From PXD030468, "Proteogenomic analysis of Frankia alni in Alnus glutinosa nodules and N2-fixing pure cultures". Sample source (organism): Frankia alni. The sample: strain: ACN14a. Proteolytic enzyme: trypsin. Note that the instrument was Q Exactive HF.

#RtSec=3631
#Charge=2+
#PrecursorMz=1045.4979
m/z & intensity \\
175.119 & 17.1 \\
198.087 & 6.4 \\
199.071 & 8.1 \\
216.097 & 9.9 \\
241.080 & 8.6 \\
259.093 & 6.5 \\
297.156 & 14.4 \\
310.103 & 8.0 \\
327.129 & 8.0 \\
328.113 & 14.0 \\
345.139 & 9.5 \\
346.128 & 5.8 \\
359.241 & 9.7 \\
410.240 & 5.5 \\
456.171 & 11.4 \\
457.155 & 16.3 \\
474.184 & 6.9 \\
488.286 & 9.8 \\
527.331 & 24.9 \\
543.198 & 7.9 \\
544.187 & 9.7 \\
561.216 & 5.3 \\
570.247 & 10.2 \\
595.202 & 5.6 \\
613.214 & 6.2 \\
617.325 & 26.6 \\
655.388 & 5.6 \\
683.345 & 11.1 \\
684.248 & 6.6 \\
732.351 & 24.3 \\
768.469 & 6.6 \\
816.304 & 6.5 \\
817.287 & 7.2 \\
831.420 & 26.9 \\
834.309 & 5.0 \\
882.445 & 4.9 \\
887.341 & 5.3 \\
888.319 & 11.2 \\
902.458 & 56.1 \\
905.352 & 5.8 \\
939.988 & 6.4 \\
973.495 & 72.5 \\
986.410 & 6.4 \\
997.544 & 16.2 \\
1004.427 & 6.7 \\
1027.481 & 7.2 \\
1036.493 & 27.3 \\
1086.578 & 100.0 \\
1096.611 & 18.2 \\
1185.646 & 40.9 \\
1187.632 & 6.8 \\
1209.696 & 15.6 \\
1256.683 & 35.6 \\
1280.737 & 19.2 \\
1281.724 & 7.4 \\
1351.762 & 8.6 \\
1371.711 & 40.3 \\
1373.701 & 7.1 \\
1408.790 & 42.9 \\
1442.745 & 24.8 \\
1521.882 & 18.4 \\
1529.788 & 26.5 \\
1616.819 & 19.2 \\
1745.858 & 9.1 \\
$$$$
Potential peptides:
  QSEESSADAVLAAVDEELAR - 0.99
Mods: none
Formula: C85H140N24O37
Monoisotopic mass: 2088.9811 Da
Precursor mass error: +0.1 ppm
Intensity explained: 72%
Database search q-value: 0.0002
Source protein: Zinc protease (FRAAL6042, Q0RD08)
Residues: 344-363
Organism: Frankia alni
Annotated peaks: 1086.578 [y10+]; 973.495 [y9+]; 902.458 [y8+]; 1185.646 [y11+]; 1371.711 [y13+]; 1256.683 [y12+]; 1036.493 [p-H2O++]; 831.420 [y7+]; 617.325 [y5+]; 1529.788 [y15+]; 1442.745 [y14+]; 732.351 [y6+]; 1616.819 [y16+]; 175.119 [y1+]; 457.155 [b4-NH3+]; 328.113 [b3-NH3+]; 456.171 [b4-H2O+]; 888.319 [b9-NH3+]; 216.097 [b2+]; 488.286 [y4+]; 359.241 [y3+]; 544.187 [b5-NH3+]; 345.139 [b3+]; 1745.858 [y17+]; 241.080 [internal EE-H2O]; 199.071 [b2-NH3+]; 327.129 [b3-H2O+]; 543.198 [b5-H2O+]; 817.287 [b8-NH3+]; 474.184 [b4+]; 1004.427 [b10+]; 816.304 [b8-H2O+]; 259.093 [internal EE]; 986.410 [b10-H2O+]; 198.087 [b2-H2O+]; 905.352 [b9+]; 561.216 [b5+]; 887.341 [b9-H2O+]; 834.309 [b8+]
Further peaks fit a co-eluting peptide: TGDPAQLGAALVNDLQPAALR (2+), giving 527.331 [y5+]; 655.388 [y6+]; 768.469 [y7+]; 997.544 [y9+]; 1096.611 [y10+]; 1209.696 [y11+]; 1280.737 [y12+]; 1351.762 [y13+]; 1408.790 [y14+]; 1521.882 [y15+]